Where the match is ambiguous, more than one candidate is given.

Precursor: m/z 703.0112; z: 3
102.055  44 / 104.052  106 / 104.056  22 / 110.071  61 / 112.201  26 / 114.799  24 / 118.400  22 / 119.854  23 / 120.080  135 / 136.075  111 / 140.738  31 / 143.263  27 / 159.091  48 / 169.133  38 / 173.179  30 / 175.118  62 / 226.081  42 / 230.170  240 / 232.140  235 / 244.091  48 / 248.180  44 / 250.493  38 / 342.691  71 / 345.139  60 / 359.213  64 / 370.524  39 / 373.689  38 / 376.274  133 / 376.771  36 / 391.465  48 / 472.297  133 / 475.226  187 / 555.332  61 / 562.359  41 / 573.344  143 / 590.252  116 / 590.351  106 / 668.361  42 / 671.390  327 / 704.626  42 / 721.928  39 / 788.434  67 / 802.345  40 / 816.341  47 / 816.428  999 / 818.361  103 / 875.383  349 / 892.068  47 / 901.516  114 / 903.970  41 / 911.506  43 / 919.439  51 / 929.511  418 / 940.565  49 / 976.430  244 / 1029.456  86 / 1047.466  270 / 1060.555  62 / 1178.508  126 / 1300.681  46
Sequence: (+229.16)-EITENLMATGDLDQDGR (99%)
Modifications: a TMT 6/10/11-plex tag on the N-terminus; Molecular formula: C83[13C]4H144N23[15N]O34S; Explained intensity: 69%; Backbone bonds with an ion: 13 of 16; From protein: Lymphocyte cytosolic protein 1 (LCP1, A0ABI7ZKA3); Precursor neutral mass: 2106.012 Da; Order not fixed by the main ion series: E4-N5, D11-L12, Q14-D15
Fragment matches:
E immonium: 102.055
M immonium: 104.052
y1: 175.118
int EN-H2O: 226.081
intact tag: 230.170
y2: 232.140
int EN: 244.091
int TEN: 345.139
b1: 359.213
b2: 472.297
y4: 475.226
b3-H2O: 555.332
b3: 573.344
y5: 590.252
a5: 788.434
b5: 816.428
y7: 818.361
y8: 875.383
a6: 901.516
b6-H2O: 911.506
b6: 929.511
y9: 976.430
y10-H2O: 1029.456
y10: 1047.466
b7: 1060.555
y11: 1178.508

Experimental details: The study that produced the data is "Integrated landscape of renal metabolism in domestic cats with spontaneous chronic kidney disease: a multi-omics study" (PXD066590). The sample under study is from Felis catus. Protein digestion was performed with trypsin. The instrument in this experiment was Orbitrap Fusion Lumos.